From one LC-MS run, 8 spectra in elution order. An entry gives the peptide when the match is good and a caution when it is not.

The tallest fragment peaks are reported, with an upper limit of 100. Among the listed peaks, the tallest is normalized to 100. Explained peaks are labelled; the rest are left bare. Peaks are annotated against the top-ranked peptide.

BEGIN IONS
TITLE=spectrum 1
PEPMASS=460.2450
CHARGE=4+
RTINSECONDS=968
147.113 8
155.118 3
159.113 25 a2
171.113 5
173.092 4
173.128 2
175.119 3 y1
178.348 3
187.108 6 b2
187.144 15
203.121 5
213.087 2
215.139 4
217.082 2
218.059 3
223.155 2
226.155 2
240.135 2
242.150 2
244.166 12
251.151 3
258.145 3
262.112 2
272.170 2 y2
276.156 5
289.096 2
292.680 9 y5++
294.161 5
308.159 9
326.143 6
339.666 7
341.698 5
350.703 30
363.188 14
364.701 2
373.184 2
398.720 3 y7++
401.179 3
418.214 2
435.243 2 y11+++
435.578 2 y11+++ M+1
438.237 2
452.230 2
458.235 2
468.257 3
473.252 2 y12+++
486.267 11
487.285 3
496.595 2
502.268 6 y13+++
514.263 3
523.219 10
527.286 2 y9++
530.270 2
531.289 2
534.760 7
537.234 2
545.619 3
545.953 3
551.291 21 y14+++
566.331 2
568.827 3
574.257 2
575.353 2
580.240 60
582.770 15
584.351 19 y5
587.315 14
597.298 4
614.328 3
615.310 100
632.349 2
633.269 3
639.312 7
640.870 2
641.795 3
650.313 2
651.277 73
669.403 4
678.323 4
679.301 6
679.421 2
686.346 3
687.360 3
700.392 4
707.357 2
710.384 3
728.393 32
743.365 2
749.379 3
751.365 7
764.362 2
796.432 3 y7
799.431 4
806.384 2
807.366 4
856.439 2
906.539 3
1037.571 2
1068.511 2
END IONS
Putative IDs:
#1 SVFSNHLEKPDPSKPR (leaning, 75%)

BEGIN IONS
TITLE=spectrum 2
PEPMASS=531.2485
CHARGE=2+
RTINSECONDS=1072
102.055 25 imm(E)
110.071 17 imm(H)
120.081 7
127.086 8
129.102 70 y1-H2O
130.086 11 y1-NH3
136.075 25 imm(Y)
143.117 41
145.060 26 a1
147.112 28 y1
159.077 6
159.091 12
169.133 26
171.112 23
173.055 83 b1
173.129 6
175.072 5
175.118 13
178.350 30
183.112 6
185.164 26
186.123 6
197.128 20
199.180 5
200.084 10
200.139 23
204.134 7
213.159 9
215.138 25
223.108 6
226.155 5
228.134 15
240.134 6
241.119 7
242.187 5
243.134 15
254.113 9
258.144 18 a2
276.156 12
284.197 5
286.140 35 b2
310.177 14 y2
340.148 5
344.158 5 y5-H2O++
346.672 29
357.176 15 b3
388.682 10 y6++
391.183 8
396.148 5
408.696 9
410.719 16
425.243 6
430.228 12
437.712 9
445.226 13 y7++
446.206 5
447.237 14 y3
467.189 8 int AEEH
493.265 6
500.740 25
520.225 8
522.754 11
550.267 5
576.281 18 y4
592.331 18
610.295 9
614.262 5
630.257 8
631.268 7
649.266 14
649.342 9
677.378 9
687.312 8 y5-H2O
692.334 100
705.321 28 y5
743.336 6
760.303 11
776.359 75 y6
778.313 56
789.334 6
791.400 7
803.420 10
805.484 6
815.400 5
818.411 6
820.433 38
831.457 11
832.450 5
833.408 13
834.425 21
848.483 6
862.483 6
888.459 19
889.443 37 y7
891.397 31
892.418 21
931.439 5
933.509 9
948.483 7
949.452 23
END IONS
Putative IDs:
#1 [Carbamyl]-ELAEEHYK (fairly confident, 90%)

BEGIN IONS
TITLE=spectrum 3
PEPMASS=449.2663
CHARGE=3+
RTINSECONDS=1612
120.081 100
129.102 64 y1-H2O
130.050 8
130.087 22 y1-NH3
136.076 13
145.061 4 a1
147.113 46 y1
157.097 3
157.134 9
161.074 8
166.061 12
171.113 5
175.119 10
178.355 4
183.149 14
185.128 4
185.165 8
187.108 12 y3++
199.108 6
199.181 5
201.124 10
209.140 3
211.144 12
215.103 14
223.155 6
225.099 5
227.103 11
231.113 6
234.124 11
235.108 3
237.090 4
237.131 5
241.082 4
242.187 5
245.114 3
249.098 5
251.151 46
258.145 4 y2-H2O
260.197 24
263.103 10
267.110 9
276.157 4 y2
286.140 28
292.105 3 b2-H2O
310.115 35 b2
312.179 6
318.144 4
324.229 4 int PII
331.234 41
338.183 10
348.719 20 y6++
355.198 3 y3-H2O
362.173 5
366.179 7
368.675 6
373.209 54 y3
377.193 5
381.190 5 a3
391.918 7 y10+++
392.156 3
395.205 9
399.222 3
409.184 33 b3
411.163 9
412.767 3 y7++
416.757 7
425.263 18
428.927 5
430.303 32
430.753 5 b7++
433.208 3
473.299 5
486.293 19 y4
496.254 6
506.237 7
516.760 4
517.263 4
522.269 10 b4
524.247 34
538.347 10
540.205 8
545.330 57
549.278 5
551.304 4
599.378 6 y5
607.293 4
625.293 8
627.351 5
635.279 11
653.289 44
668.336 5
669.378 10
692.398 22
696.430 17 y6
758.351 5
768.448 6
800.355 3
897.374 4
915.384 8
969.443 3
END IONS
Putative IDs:
#1 [Carbamyl]-EHVIKPIIPEK (leaning, 75%)

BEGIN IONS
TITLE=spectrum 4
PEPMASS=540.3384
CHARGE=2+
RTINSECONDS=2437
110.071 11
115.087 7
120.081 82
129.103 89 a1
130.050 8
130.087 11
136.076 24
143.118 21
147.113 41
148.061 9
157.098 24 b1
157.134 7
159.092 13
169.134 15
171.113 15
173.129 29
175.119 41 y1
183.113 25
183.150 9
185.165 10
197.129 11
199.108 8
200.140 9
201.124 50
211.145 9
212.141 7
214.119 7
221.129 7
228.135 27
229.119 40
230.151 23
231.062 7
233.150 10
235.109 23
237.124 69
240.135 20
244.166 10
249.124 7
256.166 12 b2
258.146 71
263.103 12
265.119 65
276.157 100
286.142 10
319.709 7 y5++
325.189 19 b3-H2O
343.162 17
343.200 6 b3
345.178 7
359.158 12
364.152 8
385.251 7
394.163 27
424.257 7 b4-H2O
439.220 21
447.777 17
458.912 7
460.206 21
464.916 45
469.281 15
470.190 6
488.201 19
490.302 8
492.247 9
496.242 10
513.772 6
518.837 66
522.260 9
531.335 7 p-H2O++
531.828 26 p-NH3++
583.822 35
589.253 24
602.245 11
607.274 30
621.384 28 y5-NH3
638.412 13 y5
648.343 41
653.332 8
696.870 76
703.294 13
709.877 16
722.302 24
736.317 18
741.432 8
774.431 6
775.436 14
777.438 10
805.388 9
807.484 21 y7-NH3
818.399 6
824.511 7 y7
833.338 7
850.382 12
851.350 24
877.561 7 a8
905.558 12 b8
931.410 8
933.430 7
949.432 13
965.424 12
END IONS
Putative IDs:
#1 [Carbamyl]-LVSVPRPIR (leaning, 70%)

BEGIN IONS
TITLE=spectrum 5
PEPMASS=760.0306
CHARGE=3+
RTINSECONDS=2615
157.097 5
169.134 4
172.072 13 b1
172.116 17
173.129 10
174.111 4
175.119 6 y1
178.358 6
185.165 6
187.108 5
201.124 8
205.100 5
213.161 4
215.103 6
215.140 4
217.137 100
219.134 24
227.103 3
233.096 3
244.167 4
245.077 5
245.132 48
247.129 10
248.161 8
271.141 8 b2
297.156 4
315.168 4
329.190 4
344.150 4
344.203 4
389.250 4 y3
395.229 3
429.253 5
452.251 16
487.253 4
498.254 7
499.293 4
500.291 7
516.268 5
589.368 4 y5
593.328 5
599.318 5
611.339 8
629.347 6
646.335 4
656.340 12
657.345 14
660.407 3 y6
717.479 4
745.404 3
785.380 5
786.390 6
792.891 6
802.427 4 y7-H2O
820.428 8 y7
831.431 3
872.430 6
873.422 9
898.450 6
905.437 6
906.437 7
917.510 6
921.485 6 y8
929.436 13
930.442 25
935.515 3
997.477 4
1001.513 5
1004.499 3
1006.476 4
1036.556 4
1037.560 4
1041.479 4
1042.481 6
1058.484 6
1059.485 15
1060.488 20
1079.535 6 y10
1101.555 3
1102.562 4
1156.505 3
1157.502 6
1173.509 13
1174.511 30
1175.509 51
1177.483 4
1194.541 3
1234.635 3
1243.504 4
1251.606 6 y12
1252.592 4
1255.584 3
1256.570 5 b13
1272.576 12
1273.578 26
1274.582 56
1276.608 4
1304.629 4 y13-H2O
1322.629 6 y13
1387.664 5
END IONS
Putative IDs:
#1 [Carbamyl]-QVANATNDVAGDGTTC[Carbamidomethyl]ATVLTR (tentative, 40%)

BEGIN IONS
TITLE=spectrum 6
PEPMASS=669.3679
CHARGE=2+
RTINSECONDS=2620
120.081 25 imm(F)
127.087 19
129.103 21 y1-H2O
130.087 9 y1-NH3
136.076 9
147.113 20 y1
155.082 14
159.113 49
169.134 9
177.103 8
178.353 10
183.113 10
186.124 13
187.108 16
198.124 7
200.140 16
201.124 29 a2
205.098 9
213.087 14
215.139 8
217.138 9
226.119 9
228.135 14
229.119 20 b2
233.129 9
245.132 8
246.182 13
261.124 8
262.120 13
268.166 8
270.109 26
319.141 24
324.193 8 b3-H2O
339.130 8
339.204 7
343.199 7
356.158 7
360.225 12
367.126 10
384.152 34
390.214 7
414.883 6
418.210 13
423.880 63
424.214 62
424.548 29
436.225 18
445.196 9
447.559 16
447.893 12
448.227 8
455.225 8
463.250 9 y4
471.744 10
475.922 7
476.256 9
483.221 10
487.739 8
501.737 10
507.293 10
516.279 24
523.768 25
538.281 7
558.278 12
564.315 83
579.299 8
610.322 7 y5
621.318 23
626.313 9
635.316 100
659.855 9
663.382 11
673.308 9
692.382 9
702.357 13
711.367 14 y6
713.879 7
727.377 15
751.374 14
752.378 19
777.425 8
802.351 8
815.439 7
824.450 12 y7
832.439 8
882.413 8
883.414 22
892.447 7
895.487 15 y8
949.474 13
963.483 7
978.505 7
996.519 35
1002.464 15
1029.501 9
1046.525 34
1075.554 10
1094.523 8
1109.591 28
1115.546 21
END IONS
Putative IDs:
#1 EVITALTFTTNK (fairly confident, 90%)

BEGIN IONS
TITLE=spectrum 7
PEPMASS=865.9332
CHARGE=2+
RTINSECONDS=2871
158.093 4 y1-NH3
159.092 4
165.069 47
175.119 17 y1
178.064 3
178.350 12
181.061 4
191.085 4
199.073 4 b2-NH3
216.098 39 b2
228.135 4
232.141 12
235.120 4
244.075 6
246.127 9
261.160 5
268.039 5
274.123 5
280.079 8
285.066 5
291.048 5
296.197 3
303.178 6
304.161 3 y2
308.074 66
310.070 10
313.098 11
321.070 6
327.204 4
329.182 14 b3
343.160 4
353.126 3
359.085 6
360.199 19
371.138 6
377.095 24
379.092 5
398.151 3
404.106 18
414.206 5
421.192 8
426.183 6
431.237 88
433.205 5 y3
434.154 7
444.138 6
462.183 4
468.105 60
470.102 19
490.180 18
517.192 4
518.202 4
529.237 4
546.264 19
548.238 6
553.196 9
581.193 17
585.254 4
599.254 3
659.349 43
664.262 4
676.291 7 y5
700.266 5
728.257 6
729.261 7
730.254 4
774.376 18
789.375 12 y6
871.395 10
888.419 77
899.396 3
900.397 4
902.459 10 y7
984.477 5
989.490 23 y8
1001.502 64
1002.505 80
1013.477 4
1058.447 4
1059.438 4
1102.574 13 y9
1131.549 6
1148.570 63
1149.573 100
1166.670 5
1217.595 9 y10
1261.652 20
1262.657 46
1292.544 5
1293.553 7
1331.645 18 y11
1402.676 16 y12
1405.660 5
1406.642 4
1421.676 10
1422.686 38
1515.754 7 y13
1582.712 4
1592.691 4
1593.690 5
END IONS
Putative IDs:
#1 SQLANDLSLLQDEER (fairly confident, 90%)

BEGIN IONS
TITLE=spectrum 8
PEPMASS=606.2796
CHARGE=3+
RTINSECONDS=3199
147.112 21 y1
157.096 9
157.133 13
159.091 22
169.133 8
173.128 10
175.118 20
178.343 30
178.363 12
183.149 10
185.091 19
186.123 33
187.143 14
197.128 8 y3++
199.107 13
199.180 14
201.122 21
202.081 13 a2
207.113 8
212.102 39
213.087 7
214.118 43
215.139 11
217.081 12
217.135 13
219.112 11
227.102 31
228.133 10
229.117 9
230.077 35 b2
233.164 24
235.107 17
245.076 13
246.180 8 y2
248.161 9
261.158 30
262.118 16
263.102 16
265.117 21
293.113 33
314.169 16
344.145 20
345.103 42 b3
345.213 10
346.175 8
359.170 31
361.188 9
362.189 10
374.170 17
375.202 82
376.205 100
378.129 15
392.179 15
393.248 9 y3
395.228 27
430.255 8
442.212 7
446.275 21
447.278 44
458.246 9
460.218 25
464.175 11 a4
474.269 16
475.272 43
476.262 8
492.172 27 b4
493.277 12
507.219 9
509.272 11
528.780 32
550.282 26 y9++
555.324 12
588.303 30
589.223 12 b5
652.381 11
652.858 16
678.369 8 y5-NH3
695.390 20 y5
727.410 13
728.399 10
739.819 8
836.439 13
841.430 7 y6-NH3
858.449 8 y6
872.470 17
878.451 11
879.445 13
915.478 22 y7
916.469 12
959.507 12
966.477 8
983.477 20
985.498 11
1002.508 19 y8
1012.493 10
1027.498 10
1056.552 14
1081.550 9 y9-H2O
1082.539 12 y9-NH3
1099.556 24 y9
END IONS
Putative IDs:
#1 NDDFPEPSGYMK[Carbamyl]FVK (fairly confident, 90%)

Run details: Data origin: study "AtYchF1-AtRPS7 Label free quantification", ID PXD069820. organism=Arabidopsis thaliana. Sample conditions: material: whole seedlings; time: 11 days old. Protease: trypsin. MS instrument: Orbitrap Fusion Lumos | fragmentation: HCD.